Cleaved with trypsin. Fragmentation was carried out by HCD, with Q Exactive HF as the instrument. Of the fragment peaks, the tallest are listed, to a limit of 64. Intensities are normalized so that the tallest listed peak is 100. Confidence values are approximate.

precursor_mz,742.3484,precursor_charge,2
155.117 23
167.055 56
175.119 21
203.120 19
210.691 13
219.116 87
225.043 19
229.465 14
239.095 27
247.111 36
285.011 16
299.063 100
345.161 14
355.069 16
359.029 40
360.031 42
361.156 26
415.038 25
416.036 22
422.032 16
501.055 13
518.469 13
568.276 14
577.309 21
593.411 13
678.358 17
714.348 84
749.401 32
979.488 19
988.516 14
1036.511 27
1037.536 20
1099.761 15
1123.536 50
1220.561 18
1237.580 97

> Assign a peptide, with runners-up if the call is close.
M(ox)VNSGTEATMSALR
Chance of being right: 0.99

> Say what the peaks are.
175.119 is y1 | 219.116 is a2 | 247.111 is b2 | 361.156 is b3 | 577.309 is y5 | 678.358 is y6 | 749.401 is y7 | 979.488 is y9 | 1036.511 is y10 | 1123.536 is y11 | 1220.561 is y12-NH3 | 1237.580 is y12